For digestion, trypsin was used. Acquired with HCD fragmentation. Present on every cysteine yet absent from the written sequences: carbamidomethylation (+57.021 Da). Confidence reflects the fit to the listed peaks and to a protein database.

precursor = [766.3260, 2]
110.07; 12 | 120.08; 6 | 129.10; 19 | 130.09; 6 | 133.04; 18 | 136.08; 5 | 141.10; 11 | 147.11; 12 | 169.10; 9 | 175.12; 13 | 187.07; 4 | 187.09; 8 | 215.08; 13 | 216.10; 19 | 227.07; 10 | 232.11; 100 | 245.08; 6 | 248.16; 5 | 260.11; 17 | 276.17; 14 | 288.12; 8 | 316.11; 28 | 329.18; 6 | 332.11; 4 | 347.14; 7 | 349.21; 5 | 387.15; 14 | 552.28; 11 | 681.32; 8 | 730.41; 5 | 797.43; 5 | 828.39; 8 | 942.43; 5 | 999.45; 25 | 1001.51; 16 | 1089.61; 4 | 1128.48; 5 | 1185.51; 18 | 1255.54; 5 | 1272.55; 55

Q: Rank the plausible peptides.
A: {"CVSGEGNFEFETR": "confident, 99%"}

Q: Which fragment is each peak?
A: F immonium at 120.08, a1 at 133.04, y1 at 175.12, internal GE at 187.07, a2 at 232.11, b2 at 260.11, y2 at 276.17, b3 at 347.14, y4 at 552.28, y5 at 681.32, y6 at 828.39, y7 at 942.43, y8 at 999.45, y10 at 1185.51, y11 at 1272.55

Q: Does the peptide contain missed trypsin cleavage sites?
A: None present.

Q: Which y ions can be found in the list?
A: y1, y2, y4, y5, y6, y7, y8, y10 and y11.

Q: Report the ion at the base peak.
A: The ion a2 accounts for m/z 232.11: the first 2 residues (CV), charge 1+, minus CO.